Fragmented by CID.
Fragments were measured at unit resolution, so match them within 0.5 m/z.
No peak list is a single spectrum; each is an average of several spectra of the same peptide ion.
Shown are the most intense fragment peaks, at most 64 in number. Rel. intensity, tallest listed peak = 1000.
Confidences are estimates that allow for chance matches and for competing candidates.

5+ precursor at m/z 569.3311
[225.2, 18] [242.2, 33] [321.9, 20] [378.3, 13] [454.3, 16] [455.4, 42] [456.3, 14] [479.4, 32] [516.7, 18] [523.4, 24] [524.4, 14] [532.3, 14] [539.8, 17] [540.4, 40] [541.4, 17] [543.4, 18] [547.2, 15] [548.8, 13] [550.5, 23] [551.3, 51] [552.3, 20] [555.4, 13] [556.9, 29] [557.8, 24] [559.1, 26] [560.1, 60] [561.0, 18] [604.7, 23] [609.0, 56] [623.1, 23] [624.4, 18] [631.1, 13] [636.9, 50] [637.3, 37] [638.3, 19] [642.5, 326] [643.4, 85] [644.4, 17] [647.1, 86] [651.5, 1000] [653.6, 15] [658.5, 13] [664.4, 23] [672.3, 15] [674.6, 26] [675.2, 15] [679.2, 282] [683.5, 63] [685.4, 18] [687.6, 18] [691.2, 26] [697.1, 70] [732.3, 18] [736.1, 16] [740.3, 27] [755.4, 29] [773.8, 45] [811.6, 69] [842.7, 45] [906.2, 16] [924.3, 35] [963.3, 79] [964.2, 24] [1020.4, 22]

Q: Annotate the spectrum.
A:
mz,ion
242.2,b2
479.4,y4
642.5,y5
643.4,y5 M+1
740.3,b7
755.4,y6
963.3,b18(2+)

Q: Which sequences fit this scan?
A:
* IQGLITNLAKKTSMVLVNYIYFKGK, probability 0.99

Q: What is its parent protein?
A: Serine protease inhibitor A3N (Serpina3n, P09006), residues 190 to 214.

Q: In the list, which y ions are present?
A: y4, y5 and y6.

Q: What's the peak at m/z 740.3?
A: For m/z 740.3, the assignment is b7: the first 7 residues (IQGLITN), charge 1+.